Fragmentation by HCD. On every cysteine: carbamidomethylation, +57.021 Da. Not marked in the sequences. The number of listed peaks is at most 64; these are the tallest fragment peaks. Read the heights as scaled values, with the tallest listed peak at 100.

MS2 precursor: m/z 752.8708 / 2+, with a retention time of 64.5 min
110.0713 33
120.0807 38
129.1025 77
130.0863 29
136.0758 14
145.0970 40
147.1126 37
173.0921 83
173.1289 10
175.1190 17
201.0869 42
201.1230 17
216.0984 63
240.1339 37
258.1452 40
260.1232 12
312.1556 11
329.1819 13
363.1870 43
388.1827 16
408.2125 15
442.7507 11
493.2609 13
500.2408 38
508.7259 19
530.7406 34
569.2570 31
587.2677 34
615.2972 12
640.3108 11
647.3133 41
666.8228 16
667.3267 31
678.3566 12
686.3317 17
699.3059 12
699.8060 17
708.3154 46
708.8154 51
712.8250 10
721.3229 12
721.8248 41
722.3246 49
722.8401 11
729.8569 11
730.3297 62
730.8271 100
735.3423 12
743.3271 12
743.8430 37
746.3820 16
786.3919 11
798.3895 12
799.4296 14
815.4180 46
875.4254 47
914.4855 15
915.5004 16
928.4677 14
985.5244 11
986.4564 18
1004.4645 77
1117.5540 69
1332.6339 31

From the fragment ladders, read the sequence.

The precursor ion (m/z 752.8708, charge 2+) has a neutral mass of 1503.727 Da.

For the y series, read from the C-terminus and start from water plus a proton (19.018):
y1 147.1126: +128.0948 = K
y3 363.1870: +216.0744 = a gap that fits D + T, or E + S (order open)
y4 500.2408: +137.0538 = H
y5 647.3133: +147.0725 = F
y6 746.3820: +99.0687 = V
y7 875.4254: +129.0434 = E
y8 1004.4645: +129.0391 = E
y9 1117.5540: +113.0895 = L/I
y11 1332.6339: +215.0799 = a gap that fits N + T, or Q + S (order open)
From the end of the y ladder to the whole peptide (MH+): 172.10 = a gap that fits A + T (order open)

From a start of one proton (1.007), the b ions read from the N-terminal end:
b2 173.0921: +172.0848 = a gap that fits A + T (order open)
b3 260.1232: +87.0311 = S
b4 388.1827: +128.0595 = Q

Putting the steps together: (172.0848 Da)SQLEEVFH(216.0744 Da)K. This is not a full sequence. I and L are not distinguished.

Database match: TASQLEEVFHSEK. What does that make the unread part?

Gap 172.0848 -> TA (172.085)
Gap 216.0744 -> SE (216.075)
Whole peptide: calculated 1503.721 Da, measured 1503.727.

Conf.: very strong, 99%
Fragment ions:
* 147.1126 = y(1)
* 363.1870 = y(3)
* 500.2408 = y(4)
* 647.3133 = y(5)
* 746.3820 = y(6)
* 875.4254 = y(7)
* 1004.4645 = y(8)
* 1117.5540 = y(9)
* 1332.6339 = y(11)
* 666.8228 = y(11)^2+
* 173.0921 = b(2)
* 260.1232 = b(3)
* 388.1827 = b(4)
* 615.2972 = b(11)^2+
* 129.1025 = y(1)-H2O
* 130.0863 = y(1)-NH3
* 258.1452 = y(2)-H2O
* 986.4564 = y(8)-H2O
* 145.0970 = a(2)
* 329.1819 = SQL internal
* 110.0713 = imm. H
* 120.0807 = imm. F